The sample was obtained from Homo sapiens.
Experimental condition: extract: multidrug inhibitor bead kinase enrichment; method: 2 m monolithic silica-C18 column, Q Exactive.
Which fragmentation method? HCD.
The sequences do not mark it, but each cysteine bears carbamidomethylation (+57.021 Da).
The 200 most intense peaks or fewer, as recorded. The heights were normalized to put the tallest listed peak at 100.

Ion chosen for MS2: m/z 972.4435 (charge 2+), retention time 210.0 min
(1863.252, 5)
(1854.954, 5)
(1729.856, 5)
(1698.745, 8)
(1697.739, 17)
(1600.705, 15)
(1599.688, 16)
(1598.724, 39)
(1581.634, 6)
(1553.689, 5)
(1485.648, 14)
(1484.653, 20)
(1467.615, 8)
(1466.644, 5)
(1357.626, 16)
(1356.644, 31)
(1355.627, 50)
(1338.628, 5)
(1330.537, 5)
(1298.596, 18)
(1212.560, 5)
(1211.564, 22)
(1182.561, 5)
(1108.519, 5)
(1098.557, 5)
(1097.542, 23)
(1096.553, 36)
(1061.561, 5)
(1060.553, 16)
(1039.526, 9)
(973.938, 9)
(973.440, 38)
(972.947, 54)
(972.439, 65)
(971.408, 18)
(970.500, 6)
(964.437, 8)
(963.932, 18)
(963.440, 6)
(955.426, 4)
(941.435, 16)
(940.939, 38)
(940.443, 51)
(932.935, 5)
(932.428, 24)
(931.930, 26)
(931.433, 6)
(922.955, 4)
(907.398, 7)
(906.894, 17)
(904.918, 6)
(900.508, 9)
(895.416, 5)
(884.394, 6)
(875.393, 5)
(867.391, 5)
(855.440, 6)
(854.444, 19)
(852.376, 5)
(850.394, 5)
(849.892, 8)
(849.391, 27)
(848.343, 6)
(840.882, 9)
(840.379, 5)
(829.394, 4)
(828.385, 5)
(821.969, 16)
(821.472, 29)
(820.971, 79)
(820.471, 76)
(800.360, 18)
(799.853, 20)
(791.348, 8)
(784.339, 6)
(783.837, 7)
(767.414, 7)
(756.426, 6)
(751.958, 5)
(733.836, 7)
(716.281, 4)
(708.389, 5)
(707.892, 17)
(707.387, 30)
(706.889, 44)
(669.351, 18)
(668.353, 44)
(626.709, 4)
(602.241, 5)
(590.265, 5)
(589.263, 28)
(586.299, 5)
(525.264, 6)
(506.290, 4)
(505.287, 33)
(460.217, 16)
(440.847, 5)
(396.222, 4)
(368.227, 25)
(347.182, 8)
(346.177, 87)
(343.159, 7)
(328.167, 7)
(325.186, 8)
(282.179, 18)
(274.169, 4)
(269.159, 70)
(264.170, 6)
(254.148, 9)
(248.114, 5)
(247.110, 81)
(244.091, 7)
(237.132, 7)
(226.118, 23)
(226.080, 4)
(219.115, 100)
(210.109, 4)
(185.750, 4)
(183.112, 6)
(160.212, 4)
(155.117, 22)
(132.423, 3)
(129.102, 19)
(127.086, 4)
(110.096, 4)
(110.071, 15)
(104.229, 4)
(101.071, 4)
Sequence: M(+15.99)VVNEGSDGGQSVYHVHL, firm
Modified residues: oxidation on M1 | Molecular formula: C82H126N24O29S | Theoretical neutral mass: 1942.8843 Da | Precursor mass error: -6.1 ppm | Matched intensity: 60%
Labelled peaks:
219.115  a2
346.177  b3
247.110  b2
269.159  y2
972.439  prec++
972.947  prec++ isotope
940.443  prec-CH4SO++
1355.627  y13
668.353  y5
1598.724  y15
940.939  prec-CH4SO++ isotope
1096.553  y10
505.287  y4
589.263  b5
849.391  y16++
368.227  y3
1211.564  y11
799.853  y15++
1484.653  y14
854.444  y7
1298.596  y12
963.932  prec-NH3++
282.179  b3-CH4SO
669.351  y5 isotope
800.360  y15++ isotope
906.894  b17++
460.217  b4
941.435  prec-CH4SO++ 2nd isotope
110.071  imm(H)
1485.648  y14 isotope
1039.526  y9
840.882  y16-NH3++
791.348  y15-NH3++
347.182  b3 isotope
849.892  y16++ isotope
1467.615  y14-NH3
964.437  prec-NH3++ isotope
237.132  int HV
767.414  y6
733.836  y14-H2O++
343.159  int VNE
244.091  int NE
328.167  b3-H2O
907.398  b17++ isotope
525.264  b5-CH4SO
784.339  b8-CH4SO
183.112  b2-CH4SO
963.440  prec-H2O++
855.440  y7 isotope
848.343  b8
590.265  b5 isotope
850.394  y16++ 2nd isotope
248.114  b2 isotope
840.379  y16-H2O++
1466.644  y14-H2O
1212.560  y11 isotope
506.290  y4 isotope
396.222  b4-CH4SO
226.080  int NE-H2O
101.071  imm(Q)
716.281  b7-NH3